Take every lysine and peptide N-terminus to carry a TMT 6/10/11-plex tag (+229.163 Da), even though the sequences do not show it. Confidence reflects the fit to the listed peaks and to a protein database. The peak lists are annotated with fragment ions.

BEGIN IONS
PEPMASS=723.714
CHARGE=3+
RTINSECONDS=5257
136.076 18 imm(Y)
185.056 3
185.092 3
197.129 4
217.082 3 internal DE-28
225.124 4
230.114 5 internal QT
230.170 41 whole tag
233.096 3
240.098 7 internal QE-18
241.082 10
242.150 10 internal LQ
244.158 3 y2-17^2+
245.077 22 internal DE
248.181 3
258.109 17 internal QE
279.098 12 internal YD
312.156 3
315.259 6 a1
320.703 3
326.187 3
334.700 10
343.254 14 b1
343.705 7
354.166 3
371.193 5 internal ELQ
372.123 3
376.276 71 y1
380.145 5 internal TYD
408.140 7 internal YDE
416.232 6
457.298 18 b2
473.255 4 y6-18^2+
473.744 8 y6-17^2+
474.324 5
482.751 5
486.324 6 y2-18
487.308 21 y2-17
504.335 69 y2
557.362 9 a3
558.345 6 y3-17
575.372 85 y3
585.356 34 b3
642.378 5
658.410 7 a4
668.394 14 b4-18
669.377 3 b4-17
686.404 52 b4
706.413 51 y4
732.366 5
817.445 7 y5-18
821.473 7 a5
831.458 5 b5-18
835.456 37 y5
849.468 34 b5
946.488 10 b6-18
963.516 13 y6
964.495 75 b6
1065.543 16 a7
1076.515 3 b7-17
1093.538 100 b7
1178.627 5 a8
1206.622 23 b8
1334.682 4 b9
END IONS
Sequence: INQTYDELQEMAQK (99%)
PTMs: only the fixed ones | Theoretical neutral mass: 2168.1189 Da | Share of listed intensity explained: 92% | Protein match: Karst, isoform E (kst, A8JNJ6) | Precursor neutral mass: 2168.120 Da | Order taken from the database: none

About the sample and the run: Material from Drosophila melanogaster was analysed. Recorded for this sample: run type: fraction series; strain: w1118; material: thorax (skeletal muscle), male; mixed conditions: age 1 week and 8 weeks; fraction: 15. Cleaved with trypsin. Mass spectrometer: Orbitrap Fusion. Fragmentation method: HCD.